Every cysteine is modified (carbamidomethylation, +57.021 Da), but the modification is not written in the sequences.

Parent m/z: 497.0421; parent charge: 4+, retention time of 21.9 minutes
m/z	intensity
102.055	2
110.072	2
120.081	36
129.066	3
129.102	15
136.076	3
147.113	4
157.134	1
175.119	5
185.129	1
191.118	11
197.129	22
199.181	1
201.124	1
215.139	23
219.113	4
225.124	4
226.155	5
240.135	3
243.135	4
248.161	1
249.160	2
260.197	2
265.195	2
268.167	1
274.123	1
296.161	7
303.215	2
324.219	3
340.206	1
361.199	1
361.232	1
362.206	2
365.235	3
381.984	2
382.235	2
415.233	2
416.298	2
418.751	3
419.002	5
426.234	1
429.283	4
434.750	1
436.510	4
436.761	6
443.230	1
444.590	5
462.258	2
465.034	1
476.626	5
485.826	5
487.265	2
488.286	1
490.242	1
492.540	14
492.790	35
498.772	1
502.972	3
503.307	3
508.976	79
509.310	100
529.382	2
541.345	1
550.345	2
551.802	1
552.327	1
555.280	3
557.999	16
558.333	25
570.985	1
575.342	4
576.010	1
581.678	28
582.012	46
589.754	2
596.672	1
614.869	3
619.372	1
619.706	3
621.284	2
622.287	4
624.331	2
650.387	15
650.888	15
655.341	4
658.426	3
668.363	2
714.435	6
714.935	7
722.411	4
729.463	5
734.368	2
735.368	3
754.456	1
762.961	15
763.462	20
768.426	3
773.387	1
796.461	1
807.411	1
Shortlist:
#1 EIAFPKAEELKAELLKR, 99%
PTMs: none | Elemental formula: C91H153N23O26 | Calculated monoisotopic mass: 1984.1357 Da | Explained intensity: 81% | Backbone bonds with an ion: 16 of 16 | Taxon: Homo sapiens
Peak annotations: 175.119: y1; 303.215: y2; 416.298: y3; 529.382: y4; 265.195: y4++; 658.426: y5; 729.463: y6; 365.235: y6++; 429.283: y7++; 485.826: y8++; 324.219: y8+++; 550.345: y9++; 614.869: y10++; 650.387: y11++; 714.435: y12++; 476.626: y12+++; 762.961: y13++; 508.976: y13+++; 557.999: y14+++; 418.751: y14++++; 581.678: y15+++; 436.510: y15++++; 619.372: y16+++; 243.135: b2; 541.345: y9-H2O++; 225.124: b2-H2O; 296.161: b3-H2O; 443.230: b4-H2O; 102.055: a1; 215.139: a2; 492.540: precursor-H2O++++; 492.790: precursor-NH3++++; 157.134: internal IA-CO; 185.129: internal IA; 191.118: internal AF-CO; 219.113: internal AF; 226.155: internal PK; 426.234: internal PKAE; 555.280: internal PKAEE; 668.363: internal PKAEEL; 120.081: imm. F; 419.002: y14++++ iso1; 436.761: y15++++ iso1; 509.310: y13+++ iso1; 558.333: y14+++ iso1; 582.012: y15+++ iso1; 650.888: y11++ iso1; 714.935: y12++ iso1; 763.462: y13++ iso1

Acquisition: The biological material was derived from Homo sapiens. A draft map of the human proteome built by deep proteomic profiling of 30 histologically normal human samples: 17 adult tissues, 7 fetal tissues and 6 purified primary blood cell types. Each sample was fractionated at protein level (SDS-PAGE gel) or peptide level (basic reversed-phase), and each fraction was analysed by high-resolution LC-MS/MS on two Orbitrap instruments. Recorded for this sample: clinical group: histologically normal; time: fetal; material: ovary; extract: basic reversed-phase peptide fractionation; method: basic reversed-phase fractionation, LTQ Orbitrap Velos; fraction: 16. The enzyme used for digestion was trypsin. Fragmentation = HCD.